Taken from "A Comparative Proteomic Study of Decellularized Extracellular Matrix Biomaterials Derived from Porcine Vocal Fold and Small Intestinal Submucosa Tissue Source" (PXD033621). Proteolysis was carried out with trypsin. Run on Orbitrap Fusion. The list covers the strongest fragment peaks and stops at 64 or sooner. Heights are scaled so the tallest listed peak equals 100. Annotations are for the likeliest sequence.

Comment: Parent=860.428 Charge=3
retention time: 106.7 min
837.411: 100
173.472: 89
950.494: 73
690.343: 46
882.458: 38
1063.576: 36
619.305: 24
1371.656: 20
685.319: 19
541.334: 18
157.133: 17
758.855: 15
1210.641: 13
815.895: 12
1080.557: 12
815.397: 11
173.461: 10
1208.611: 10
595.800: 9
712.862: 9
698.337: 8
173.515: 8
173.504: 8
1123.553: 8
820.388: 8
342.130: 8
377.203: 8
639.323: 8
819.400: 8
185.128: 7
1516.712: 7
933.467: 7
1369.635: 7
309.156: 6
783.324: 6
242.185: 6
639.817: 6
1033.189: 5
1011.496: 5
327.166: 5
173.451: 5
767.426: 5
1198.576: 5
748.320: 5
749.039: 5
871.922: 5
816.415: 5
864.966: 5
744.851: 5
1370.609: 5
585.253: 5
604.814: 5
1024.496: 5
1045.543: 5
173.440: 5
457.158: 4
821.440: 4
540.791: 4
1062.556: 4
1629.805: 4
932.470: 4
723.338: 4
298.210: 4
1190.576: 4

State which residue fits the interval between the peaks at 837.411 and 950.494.
Observed 113.083, residue mass 113.084, matched to leucine or isoleucine (L/I).

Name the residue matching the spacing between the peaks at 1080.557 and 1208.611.
Spacing 128.054 -> glutamine (Q), residue mass 128.059.

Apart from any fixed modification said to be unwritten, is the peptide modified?
Yes, it has carboxymethylation on C12.

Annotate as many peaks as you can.
a2 157.13, b2 185.13, internal-LK 242.19, b3 298.21, internal-PTQ-H2O 309.16, internal-PTQ 327.17, internal-DPE 342.13, y3 377.20, internal-DPED 457.16, b10²⁺ 540.79, b5 541.33, b11-H2O²⁺ 595.80, b11²⁺ 604.81, y5 619.31, b12²⁺ 685.32, y6 690.34, b13²⁺ 758.86, b7 767.43, b14²⁺ 815.40, b14²⁺ M+1 815.90, y7-H2O 819.40, y7-NH3 820.39, y7 837.41, b15²⁺ 871.92, b8 882.46, y8-H2O 932.47, y8-NH3 933.47, y8 950.49, b10-H2O 1062.56, y9 1063.58, b10 1080.56, b11 1208.61, y10 1210.64, b12 1369.64, y11 1371.66, b13 1516.71, b14 1629.81

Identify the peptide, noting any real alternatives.
AILKDPEDPTQC[Carboxymethyl]FLLFANQTEK
ID confidence: 0.99
Other possibilities: none close

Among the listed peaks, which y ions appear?
y3, y5, y6, y7, y8, y9, y10 and y11.

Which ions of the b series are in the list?
b2, b3, b5, b7, b8, b10, b11, b12, b13, b14 and b15.

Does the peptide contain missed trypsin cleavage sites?
Cleavage was missed after K4, for a total of 1.